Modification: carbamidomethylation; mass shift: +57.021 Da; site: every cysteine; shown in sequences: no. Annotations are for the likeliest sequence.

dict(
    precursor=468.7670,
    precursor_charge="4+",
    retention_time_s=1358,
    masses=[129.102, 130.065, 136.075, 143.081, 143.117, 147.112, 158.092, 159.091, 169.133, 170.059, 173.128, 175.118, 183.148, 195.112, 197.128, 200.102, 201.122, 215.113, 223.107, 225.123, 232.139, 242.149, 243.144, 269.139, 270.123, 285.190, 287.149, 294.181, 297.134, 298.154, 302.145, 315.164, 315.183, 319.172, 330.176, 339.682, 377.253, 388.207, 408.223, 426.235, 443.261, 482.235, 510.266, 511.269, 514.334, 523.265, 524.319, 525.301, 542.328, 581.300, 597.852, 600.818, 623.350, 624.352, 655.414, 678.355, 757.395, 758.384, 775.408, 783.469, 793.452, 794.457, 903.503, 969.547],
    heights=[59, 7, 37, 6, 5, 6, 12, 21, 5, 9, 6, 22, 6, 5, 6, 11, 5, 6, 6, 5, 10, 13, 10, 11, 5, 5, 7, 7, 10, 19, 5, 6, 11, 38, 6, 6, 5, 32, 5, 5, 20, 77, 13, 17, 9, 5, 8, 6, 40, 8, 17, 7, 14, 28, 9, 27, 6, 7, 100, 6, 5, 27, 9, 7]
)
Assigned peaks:
  175.118 y1 +R
  232.139 y2 +G
  319.172 y3 +S
  482.235 y4 +Y
  581.300 y5 +V
  678.355 y6 +P
  339.682 y6++
  775.408 y7 +P
  388.207 y7++
  903.503 y8 +K
  243.144 b2 +KN
  330.176 b3 +S
  443.261 b4 +L
  542.328 b5 +V
  655.414 b6 +L
  783.469 b7 +Q
  969.547 b8 +W
  597.852 b10++ +KP
  158.092 y1-NH3
  215.113 y2-NH3
  302.145 y3-NH3
  757.395 y7-H2O
  758.384 y7-NH3
  426.235 b4-NH3
  524.319 b5-H2O
  525.301 b5-NH3
  514.334 a5
  169.133 int(PV-CO)
  173.128 int(SL-CO)
  195.112 int(PP)
  197.128 int(PV)
  201.122 int(SL)
  242.149 int(LQ)
  294.181 int(PPV)
  315.164 int(NSL)
  315.183 int(WK)
  136.075 immonium Y
  159.091 immonium W
Ranking:
#1 KNSLVLQWKPPVYSGR (confidence 99%)
Theoretical neutral mass: 1871.0418 Da
Explained intensity: 68%
Protein: Myomesin-1 (Myom1, Q62234)
Taxon: Mus musculus
Probably co-isolated: AAGLLSTFR/2 at m/z 468.27, with b2 143.081, b3 200.102, y4 510.266, y5 623.350, y7 793.452

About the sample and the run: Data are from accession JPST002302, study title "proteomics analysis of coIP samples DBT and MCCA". This one is from Mus musculus. Experimental condition: genotype: wild type; treatment: anti-MCCA antibody pull-down. Proteolytic enzyme: trypsin. How were the spectra acquired? On Q Exactive, using HCD.